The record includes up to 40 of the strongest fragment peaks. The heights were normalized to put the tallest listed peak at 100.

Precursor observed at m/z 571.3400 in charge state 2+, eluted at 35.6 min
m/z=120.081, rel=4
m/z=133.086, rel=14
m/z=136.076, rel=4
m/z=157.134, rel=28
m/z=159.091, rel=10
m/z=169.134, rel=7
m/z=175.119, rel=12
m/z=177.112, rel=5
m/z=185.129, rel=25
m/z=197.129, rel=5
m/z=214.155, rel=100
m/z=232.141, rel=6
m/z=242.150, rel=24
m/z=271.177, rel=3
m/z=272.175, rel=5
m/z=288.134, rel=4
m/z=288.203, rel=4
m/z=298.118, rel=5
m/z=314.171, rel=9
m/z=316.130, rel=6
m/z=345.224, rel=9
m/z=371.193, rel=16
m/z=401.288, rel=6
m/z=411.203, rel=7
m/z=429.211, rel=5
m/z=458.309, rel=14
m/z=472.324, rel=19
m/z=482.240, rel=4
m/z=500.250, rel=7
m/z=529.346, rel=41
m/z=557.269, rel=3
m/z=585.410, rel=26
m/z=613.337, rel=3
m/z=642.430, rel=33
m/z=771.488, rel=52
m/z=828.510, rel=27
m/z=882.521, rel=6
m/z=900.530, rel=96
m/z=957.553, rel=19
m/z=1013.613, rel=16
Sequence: (cam)-ALEWLALIR [70%]
Neutral mass: 1140.665 Da
Fragment ions:
int LA-CO 157.134
imm(W) 159.091
y(1) 175.119
int LA 185.129
a(2) 214.155
b(2) 242.150
y(2)-NH3 271.177
int EW-CO 288.134
y(2) 288.203
int EW-H2O 298.118
int EW 316.130
b(3) 371.193
y(3) 401.288
int LEW-H2O 411.203
int LEW 429.211
y(4) 472.324
int EWLA 500.250
b(4) 557.269
y(5) 585.410
y(6) 771.488
y(7)-H2O 882.521
y(7) 900.530
y(8) 1013.613

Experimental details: enzyme=trypsin. Instrument and fragmentation method: Orbitrap Fusion Lumos, HCD.